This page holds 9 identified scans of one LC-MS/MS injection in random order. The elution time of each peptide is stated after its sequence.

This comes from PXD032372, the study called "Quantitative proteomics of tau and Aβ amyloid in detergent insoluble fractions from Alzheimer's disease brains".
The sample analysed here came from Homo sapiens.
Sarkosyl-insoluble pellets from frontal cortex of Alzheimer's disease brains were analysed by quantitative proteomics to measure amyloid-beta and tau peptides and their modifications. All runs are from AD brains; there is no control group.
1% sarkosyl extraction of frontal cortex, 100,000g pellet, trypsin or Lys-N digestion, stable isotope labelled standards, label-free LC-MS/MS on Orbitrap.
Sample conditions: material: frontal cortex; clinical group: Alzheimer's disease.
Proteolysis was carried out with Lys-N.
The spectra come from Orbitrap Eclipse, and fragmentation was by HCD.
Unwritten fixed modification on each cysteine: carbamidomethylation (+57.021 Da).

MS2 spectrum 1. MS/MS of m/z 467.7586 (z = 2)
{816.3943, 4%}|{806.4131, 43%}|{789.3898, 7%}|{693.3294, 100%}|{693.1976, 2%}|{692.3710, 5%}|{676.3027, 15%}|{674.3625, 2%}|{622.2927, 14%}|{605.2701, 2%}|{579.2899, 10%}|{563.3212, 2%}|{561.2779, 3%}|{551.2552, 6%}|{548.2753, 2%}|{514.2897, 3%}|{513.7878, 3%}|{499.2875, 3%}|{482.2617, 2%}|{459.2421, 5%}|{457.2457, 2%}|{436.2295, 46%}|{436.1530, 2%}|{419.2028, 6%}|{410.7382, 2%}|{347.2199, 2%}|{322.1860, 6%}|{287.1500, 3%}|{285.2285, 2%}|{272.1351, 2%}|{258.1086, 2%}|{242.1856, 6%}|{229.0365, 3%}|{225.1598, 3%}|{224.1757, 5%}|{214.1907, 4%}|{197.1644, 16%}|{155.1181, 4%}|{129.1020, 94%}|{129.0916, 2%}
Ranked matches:
1. KIAADFRN: high, 99%
Ion assignments: a2 214.1907, b2-H2O 224.1757, b2-NH3 225.1598, b2 242.1856, int AAD 258.1086, y2-NH3 272.1351, a3 285.2285, y3-NH3 419.2028, y3 436.2295, precursor-NH3++ 459.2421, b5-NH3 482.2617, b5 499.2875, y4 551.2552, y5-NH3 605.2701, y5 622.2927, y6-NH3 676.3027, y6 693.3294, y7-NH3 789.3898, y7 806.4131
RT (min): 24.5

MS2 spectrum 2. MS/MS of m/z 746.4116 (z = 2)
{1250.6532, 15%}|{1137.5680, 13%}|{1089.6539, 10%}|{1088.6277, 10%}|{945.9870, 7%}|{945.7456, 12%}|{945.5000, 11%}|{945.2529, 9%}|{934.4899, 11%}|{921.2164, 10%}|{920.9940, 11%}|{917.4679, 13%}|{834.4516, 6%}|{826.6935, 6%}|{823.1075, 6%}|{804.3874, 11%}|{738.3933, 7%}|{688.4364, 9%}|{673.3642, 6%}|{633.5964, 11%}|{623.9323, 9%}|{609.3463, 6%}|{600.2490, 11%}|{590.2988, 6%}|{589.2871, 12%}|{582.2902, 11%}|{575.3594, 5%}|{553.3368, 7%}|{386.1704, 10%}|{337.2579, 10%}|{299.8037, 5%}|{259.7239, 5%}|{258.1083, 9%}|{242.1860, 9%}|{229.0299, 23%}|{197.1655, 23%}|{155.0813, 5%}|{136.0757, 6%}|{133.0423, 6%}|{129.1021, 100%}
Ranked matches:
1. KILGYINTGKQEGA: high, 99%
Ion assignments: imm Y 136.0757, b2 242.1860, y3-H2O 258.1083, b3-H2O 337.2579, y4-H2O 386.1704, b5 575.3594, y6 589.2871, b12++ 673.3642, b6 688.4364, y8 804.3874, y9 917.4679, b10 1088.6277, y11 1137.5680, y12 1250.6532
RT (min): 43.0

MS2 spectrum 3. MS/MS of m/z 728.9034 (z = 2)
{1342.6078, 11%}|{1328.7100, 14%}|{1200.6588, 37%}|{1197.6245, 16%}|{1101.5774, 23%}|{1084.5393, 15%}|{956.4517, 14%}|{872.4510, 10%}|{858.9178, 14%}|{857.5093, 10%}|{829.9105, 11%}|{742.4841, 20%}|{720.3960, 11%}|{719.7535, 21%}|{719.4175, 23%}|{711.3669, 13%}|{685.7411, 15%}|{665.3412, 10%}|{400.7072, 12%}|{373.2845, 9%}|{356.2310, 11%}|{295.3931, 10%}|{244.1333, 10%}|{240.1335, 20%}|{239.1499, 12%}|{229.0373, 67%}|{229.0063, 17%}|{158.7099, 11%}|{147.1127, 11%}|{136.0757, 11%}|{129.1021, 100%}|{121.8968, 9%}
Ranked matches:
1. KQVEDDIQQLLK: high, 99%
Ion assignments: y1-H2O 129.1021, y1 147.1127, b2-H2O 239.1499, b2-NH3 240.1335, b3 356.2310, y3 373.2845, precursor-NH3++ 720.3960, y6 742.4841, y7 857.5093, b8 956.4517, b9 1084.5393, y9 1101.5774, b10 1197.6245, y10 1200.6588, y11 1328.7100
RT (min): 64.4

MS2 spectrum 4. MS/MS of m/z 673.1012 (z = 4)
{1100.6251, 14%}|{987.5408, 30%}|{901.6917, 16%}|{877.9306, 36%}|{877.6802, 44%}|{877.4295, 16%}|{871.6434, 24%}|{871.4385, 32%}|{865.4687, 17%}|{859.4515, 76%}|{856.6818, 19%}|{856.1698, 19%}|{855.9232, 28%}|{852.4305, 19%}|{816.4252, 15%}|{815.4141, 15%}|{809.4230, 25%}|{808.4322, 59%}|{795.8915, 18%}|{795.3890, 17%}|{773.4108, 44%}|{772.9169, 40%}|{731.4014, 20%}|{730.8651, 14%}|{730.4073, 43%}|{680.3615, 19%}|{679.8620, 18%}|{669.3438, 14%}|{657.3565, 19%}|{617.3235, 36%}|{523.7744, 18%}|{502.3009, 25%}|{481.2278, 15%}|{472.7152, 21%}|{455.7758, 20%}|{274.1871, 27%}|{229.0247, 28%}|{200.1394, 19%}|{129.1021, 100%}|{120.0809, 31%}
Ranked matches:
1. KDRM(+15.99)VNSNLASVEELKEIDVEVR: high, 99%
Ion assignments: y2 274.1871, b8-NH3++ 472.7152, b8++ 481.2278, y4 502.3009, y5 617.3235, y11++ 679.8620, y11++ iso1 680.3615, y6 730.4073, b13++ 730.8651, y13++ 772.9169, b14++ 795.3890, b14++ iso1 795.8915, y14++ 808.4322, y7 859.4515, y8 987.5408, y9 1100.6251
RT (min): 68.0

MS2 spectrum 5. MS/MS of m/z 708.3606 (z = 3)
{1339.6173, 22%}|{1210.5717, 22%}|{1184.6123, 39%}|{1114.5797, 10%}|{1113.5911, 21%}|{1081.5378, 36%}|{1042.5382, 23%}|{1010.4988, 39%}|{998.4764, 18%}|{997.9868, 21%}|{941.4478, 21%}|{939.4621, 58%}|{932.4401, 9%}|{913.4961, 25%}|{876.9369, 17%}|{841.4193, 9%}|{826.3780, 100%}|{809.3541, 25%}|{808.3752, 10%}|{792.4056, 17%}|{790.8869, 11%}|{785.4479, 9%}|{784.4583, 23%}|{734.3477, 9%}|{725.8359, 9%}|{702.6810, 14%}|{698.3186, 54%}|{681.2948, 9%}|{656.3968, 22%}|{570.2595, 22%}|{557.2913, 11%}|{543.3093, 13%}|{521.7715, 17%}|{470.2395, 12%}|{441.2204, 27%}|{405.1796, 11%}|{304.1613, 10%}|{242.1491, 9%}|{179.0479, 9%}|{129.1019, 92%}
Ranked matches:
1. KLEATLQEEAAIQQEHRE: high, 99%
Ion assignments: int LQ 242.1491, y2 304.1613, y6-NH3++ 405.1796, y3 441.2204, y7++ 470.2395, b9++ 521.7715, b5 543.3093, b10++ 557.2913, y4 570.2595, b6 656.3968, y5-NH3 681.2948, y5 698.3186, precursor-NH3+++ 702.6810, y12-NH3++ 725.8359, y12++ 734.3477, b7 784.4583, y13++ 790.8869, y6-H2O 808.3752, y6-NH3 809.3541, y6 826.3780, y14++ 841.4193, y15++ 876.9369, b8 913.4961, y16-H2O++ 932.4401, y7 939.4621, y16++ 941.4478, y17++ 997.9868, y8 1010.4988, b9 1042.5382, y9 1081.5378, b10 1113.5911, b11 1184.6123, y10 1210.5717, y11 1339.6173
RT (min): 45.2

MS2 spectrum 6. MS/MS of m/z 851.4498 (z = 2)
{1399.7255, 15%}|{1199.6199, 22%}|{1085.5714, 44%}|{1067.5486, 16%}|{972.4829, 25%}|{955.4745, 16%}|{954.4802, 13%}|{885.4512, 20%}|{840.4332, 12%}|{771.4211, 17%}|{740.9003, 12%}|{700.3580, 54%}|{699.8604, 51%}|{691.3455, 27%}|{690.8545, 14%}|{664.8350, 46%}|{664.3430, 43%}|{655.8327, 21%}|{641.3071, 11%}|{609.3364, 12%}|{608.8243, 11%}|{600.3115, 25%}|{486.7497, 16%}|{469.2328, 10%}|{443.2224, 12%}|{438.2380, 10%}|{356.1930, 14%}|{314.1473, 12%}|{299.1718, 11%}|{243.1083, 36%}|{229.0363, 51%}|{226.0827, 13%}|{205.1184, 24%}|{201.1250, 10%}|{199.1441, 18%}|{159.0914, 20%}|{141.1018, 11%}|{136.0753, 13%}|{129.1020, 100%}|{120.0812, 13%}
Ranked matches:
1. KWTNQLNSLNQAVVS: high, 99%
Ion assignments: imm W 159.0914, int VV 199.1441, int SL 201.1250, y2 205.1184, int NQ 243.1083, int QAV 299.1718, int NQA 314.1473, int NQL 356.1930, int QLNS 443.2224, b8++ 486.7497, b10++ 600.3115, b5-NH3 641.3071, b11-NH3++ 655.8327, b11++ 664.3430, b12-H2O++ 690.8545, b12-NH3++ 691.3455, b12++ 699.8604, b12++ iso1 700.3580, b6 771.4211, b7 885.4512, b8-H2O 954.4802, b8-NH3 955.4745, b8 972.4829, b9 1085.5714, b10 1199.6199
RT (min): 70.1

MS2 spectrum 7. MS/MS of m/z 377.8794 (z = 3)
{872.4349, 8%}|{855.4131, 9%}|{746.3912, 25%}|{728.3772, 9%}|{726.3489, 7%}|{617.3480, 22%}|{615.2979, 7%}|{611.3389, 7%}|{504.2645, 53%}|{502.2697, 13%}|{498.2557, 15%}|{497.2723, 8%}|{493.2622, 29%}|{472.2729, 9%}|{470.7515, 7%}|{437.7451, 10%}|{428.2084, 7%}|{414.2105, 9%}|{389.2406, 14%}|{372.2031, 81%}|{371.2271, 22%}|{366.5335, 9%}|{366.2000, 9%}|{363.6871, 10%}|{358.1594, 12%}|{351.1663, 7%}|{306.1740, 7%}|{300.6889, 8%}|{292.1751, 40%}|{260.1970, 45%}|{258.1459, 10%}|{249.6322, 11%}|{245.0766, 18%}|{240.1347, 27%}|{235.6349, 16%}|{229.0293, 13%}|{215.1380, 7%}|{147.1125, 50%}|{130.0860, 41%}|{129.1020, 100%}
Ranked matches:
1. KEKELDELK: high, 99%
Ion assignments: y1-H2O 129.1020, y1-NH3 130.0860, y1 147.1125, b2-H2O 240.1347, int DE 245.0766, b4-NH3++ 249.6322, b2 258.1459, y2 260.1970, b5-NH3++ 306.1740, int ELD 358.1594, b6-NH3++ 363.6871, y3-H2O 371.2271, b6++ 372.2031, y3 389.2406, b7-NH3++ 428.2084, y7++ 437.7451, b8++ 493.2622, b4-H2O 497.2723, b4-NH3 498.2557, y8++ 502.2697, y4 504.2645, b5-NH3 611.3389, y5 617.3480, y6-H2O 728.3772, y6 746.3912, b7-NH3 855.4131, b7 872.4349
RT (min): 21.4

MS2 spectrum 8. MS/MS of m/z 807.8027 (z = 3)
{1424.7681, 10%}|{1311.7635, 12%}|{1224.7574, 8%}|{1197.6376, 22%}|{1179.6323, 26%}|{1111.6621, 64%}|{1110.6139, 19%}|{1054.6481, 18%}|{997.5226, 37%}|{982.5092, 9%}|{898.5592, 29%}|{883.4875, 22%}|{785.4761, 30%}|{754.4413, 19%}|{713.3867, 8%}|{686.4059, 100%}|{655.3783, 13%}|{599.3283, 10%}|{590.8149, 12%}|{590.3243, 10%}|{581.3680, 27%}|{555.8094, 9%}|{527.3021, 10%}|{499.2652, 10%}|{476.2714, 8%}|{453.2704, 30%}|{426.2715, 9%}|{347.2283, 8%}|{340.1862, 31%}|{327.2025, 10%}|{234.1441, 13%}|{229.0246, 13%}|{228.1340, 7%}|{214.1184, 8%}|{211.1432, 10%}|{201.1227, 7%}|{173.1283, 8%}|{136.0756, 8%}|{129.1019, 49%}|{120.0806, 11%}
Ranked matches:
1. KPSTLQVENISIGGVLVPLELKS: high, 99%
Ion assignments: int IS-CO 173.1283, int IS 201.1227, int PL 211.1432, int GGV 214.1184, int QV 228.1340, y2 234.1441, int IGGV 327.2025, int PLE 340.1862, y3 347.2283, int PLEL 453.2704, y4 476.2714, b9++ 499.2652, b10++ 555.8094, int PLELK 581.3680, b11-H2O++ 590.3243, b11-NH3++ 590.8149, b11++ 599.3283, b6 655.3783, y6 686.4059, b7 754.4413, y7 785.4761, b8 883.4875, y8 898.5592, b9 997.5226, y10 1054.6481, b10 1110.6139, y11 1111.6621, b11-H2O 1179.6323, b11 1197.6376, y12 1224.7574, b14 1424.7681
RT (min): 101.9

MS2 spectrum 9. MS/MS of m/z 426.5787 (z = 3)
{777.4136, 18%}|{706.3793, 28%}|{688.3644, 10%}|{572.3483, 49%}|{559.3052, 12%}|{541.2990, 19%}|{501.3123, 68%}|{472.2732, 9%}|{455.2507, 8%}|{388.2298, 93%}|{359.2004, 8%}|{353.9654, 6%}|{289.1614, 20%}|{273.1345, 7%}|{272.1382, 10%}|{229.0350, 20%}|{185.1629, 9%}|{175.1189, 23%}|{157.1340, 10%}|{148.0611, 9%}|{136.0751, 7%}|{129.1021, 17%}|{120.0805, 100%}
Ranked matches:
1. KTELSFALVNR: high, 99%
Ion assignments: imm F 120.0805, y1 175.1189, y2-NH3 272.1382, y2 289.1614, y3 388.2298, b4-NH3 455.2507, b4 472.2732, y4 501.3123, b5-H2O 541.2990, b5 559.3052, y5 572.3483, b6-H2O 688.3644, b6 706.3793, b7 777.4136
RT (min): 58.5